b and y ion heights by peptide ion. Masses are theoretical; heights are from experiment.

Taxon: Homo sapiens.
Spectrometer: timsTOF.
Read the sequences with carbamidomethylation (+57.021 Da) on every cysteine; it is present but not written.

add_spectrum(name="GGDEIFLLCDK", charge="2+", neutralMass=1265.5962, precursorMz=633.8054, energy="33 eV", MZ=[230.077, 262.140, 359.120, 422.170, 472.204, 535.254, 619.272, 648.339, 732.356, 795.407, 908.491, 1037.534], relInt=[206, 464, 292, 434, 270, 494, 891, 240, 213, 999, 352, 135], annotation=["b3", "y2", "b4", "y3", "b5", "y4", "b6", "y5", "b7", "y6", "y7", "y8"])

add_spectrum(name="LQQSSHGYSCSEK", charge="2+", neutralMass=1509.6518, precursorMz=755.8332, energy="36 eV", MZ=[242.150, 370.208, 457.241, 610.250, 681.331, 773.313, 830.335, 967.394, 1054.426, 1141.458, 1148.479, 1269.516], relInt=[510, 333, 700, 999, 326, 313, 353, 421, 380, 510, 285, 224], annotation=["b2", "b3", "b4", "y5", "b6", "y6", "y7", "y8", "y9", "y10", "b10", "y11"])

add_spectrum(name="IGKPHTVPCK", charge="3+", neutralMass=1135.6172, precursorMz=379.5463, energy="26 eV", MZ=[307.143, 371.189, 396.261, 404.196, 419.716, 483.763, 503.265, 512.274, 533.319, 604.312, 634.367, 733.436, 741.371, 838.424], relInt=[392, 244, 180, 999, 859, 210, 133, 414, 193, 504, 156, 73, 120, 197], annotation=["y2", "y6(2+)", "b4", "y3", "y7(2+)", "y8(2+)", "y4", "y9(2+)", "b5", "y5", "b6", "b7", "y6", "y7"])

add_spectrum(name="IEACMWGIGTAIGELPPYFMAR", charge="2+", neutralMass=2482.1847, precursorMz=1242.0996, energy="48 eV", MZ=[605.242, 784.381, 791.321, 848.343, 881.434, 961.427, 994.518, 1018.448, 1119.496, 1180.582, 1190.533, 1293.666, 1303.617], relInt=[999, 425, 317, 435, 653, 336, 495, 267, 415, 366, 435, 396, 465], annotation=["b5", "y6", "b6", "b7", "y7", "b8", "y8", "b9", "b10", "y10", "b11", "y11", "b12"])

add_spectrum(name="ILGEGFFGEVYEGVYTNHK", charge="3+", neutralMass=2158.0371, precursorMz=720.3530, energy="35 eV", MZ=[227.175, 284.197, 331.666, 381.201, 398.215, 409.711, 413.239, 470.261, 474.233, 499.262, 555.764, 617.329, 662.326, 669.820, 698.331, 761.394, 764.398, 771.865, 818.416, 821.419, 845.399, 873.910, 938.431, 947.458, 950.462, 966.942, 1023.484, 1049.530, 1110.521, 1209.590, 1212.594, 1395.654, 1542.722], relInt=[303, 231, 527, 455, 262, 489, 272, 389, 379, 365, 296, 544, 400, 479, 279, 286, 193, 455, 834, 186, 303, 434, 265, 296, 251, 999, 331, 207, 279, 193, 117, 272, 114], annotation=["b2", "b3", "y5(2+)", "y6(2+)", "y3", "y7(2+)", "b4", "b5", "y8(2+)", "y4", "y9(2+)", "b6", "y5", "y11(2+)", "y12(2+)", "y6", "b7", "y13(2+)", "y7", "b8", "y14(2+)", "y15(2+)", "y16(2+)", "y8", "b9", "y17(2+)", "y18(2+)", "b10", "y9", "y10", "b11", "y12", "y13"])

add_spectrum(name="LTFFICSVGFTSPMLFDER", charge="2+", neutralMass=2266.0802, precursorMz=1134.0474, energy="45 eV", MZ=[304.162, 419.188, 509.276, 566.257, 622.360, 679.341, 782.391, 810.381, 869.423, 907.434, 968.491, 994.466, 1025.512, 1095.514, 1172.581, 1273.629, 1299.604], relInt=[911, 519, 703, 440, 999, 559, 416, 991, 384, 248, 471, 376, 488, 496, 376, 272, 591], annotation=["y2", "y3", "b4", "y4", "b5", "y5", "b6", "y6", "b7", "y7", "b8", "y8", "b9", "y9", "b10", "b11", "y11"])

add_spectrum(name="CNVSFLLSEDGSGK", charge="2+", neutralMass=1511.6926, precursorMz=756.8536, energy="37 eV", MZ=[275.081, 374.149, 461.181, 463.215, 592.257, 608.250, 679.289, 721.334, 792.373, 834.418, 905.457, 1052.526, 1139.558, 1238.626], relInt=[296, 629, 383, 346, 999, 258, 608, 358, 645, 587, 558, 350, 629, 129], annotation=["b2", "b3", "b4", "y5", "y6", "b5", "y7", "b6", "y8", "b7", "y9", "y10", "y11", "y12"])

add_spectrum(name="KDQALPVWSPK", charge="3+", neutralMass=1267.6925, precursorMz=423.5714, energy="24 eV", MZ=[357.203, 443.225, 517.277, 556.309, 616.345, 713.398, 826.482], relInt=[951, 913, 739, 999, 692, 442, 663], annotation=["y6(2+)", "b4", "y4", "b5", "y5", "y6", "y7"])

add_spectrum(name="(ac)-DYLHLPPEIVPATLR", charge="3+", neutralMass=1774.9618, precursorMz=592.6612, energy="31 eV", MZ=[279.174, 389.251, 460.288, 546.824, 557.341, 571.251, 656.409, 684.335, 1007.483, 1120.567, 1219.636], relInt=[999, 721, 465, 506, 381, 583, 333, 465, 458, 243, 416], annotation=["y5(2+)", "y3", "y4", "y10(2+)", "y5", "b4", "y6", "b5", "b8", "b9", "b10"])

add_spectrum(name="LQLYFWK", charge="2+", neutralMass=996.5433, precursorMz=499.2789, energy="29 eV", MZ=[242.150, 333.192, 355.234, 480.261, 643.324, 665.366, 756.408, 884.466], relInt=[470, 419, 292, 284, 679, 197, 999, 122], annotation=["b2", "y2", "b3", "y3", "y4", "b5", "y5", "y6"])

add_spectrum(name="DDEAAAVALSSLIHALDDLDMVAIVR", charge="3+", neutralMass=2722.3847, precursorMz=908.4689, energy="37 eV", MZ=[360.104, 387.271, 431.141, 502.178, 573.215, 630.337, 672.284, 734.385, 743.321, 803.444, 856.405, 890.985, 916.528, 934.501, 943.437, 991.043, 1018.495, 1026.562, 1030.469, 1031.555, 1076.096, 1111.614, 1143.553, 1146.582, 1147.133, 1464.733, 1467.762], relInt=[659, 464, 300, 862, 999, 411, 561, 274, 255, 300, 353, 516, 405, 679, 313, 477, 503, 503, 340, 477, 340, 477, 307, 346, 509, 340, 287], annotation=["b3", "y3", "b4", "b5", "b6", "y11(2+)", "b7", "y13(2+)", "b8", "y7", "b9", "y16(2+)", "y8", "y17(2+)", "b10", "y18(2+)", "b20(2+)", "y19(2+)", "b11", "y9", "y20(2+)", "y21(2+)", "b12", "y10", "y22(2+)", "b15", "y13"])

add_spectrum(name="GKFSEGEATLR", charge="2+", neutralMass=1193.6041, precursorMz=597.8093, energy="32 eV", MZ=[333.192, 389.251, 420.224, 460.288, 549.267, 589.330, 646.352, 735.331, 775.394, 862.427, 907.416, 1009.495], relInt=[599, 160, 187, 164, 236, 137, 999, 153, 206, 701, 236, 374], annotation=["b3", "y3", "b4", "y4", "b5", "y5", "y6", "b7", "y7", "y8", "b9", "y9"])

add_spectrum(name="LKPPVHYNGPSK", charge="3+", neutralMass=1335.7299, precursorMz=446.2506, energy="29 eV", MZ=[242.186, 331.198, 339.239, 388.219, 401.696, 451.230, 475.266, 499.756, 502.262, 548.283, 552.303, 612.330, 665.325, 672.419, 802.384, 901.453, 998.505], relInt=[634, 375, 380, 624, 690, 603, 127, 730, 380, 923, 411, 421, 588, 340, 999, 370, 817], annotation=["b2", "y3", "b3", "y4", "y7(2+)", "y8(2+)", "b8(2+)", "y9(2+)", "y5", "y10(2+)", "b10(2+)", "y11(2+)", "y6", "b6", "y7", "y8", "y9"])